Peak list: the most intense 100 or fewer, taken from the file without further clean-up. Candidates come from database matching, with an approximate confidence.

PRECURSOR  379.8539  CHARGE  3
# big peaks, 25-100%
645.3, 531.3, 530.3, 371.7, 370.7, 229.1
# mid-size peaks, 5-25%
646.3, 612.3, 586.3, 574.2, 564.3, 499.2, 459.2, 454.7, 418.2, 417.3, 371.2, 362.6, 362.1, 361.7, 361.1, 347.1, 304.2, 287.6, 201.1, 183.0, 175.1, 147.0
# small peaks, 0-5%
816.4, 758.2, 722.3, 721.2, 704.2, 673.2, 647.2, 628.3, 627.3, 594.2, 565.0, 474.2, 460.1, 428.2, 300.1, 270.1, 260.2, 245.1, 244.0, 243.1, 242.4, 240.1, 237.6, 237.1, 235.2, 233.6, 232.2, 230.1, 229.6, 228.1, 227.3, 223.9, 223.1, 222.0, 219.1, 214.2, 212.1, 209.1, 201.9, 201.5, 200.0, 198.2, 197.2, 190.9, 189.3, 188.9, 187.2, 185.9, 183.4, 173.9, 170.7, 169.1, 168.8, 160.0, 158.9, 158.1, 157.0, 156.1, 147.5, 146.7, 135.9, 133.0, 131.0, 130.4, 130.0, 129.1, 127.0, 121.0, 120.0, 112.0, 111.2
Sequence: MPSTFRNER, probability 98%
Modified residues: none
Theoretical neutral mass: 1136.5397 Da
Matched intensity: 23%
Bonds covered: 5 of 8
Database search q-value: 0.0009
From protein: E3 ubiquitin-protein ligase TOM1 (TOM1, Q03280)
Organism: Saccharomyces cerevisiae
Neutral mass: 1136.540 Da
Stretches of unproven order: M1-P2, S3-T4, R6-N7
Labelled peaks:
120.0 immonium F
175.1 y1
201.1 a2
229.1 b2
287.6 y4(2+)
304.2 y2
361.7 y5(2+)
417.3 b4
564.3 b5
574.2 y4
721.2 y5
722.3 y5 iso1

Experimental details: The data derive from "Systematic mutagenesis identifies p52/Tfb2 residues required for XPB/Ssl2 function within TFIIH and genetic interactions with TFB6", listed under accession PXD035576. The sample comes from Saccharomyces cerevisiae. Cleaved with trypsin. MS instrument: Orbitrap Eclipse. The fragment scans are low resolution (about ±0.5 m/z).